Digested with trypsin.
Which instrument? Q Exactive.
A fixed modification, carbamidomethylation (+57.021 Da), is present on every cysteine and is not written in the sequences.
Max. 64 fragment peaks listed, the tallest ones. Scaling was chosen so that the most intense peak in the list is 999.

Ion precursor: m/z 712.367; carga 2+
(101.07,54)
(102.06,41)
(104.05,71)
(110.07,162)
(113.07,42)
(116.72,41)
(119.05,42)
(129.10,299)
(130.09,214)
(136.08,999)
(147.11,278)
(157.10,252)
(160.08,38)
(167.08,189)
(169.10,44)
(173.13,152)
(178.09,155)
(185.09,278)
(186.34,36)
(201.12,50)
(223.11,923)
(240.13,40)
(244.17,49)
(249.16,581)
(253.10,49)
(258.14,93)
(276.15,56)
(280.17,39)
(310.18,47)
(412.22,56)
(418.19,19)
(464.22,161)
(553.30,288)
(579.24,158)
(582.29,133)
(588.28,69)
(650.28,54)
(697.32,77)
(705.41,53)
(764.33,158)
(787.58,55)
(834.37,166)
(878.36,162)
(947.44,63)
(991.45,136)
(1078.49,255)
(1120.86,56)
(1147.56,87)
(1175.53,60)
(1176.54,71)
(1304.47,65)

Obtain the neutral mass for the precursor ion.
Evaluating 2 × (m/z − 1.00728) gives 1422.719 Da.

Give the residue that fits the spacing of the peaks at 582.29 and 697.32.
The residue mass of aspartate (D) is 115.03, which matches the gap of 115.03.

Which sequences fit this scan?
IYISLHDGSQYK
Reliability: near certain, 99%

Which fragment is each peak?
136.08 immonium Y
249.16 a2
129.10 y1-H2O
147.11 y1
130.09 y1-NH3
834.37 y7
110.07 immonium H
582.29 y5
1147.56 y10
697.32 y6
947.44 y8
101.07 immonium Q
310.18 y2
Probably co-isolated: SYPSLNNADGMEK/2 at m/z 713.32, with y2 276.15, y4 464.22, y5 579.24, y6 650.28, y7 764.33, y8 878.36, y9 991.45, y10 1078.49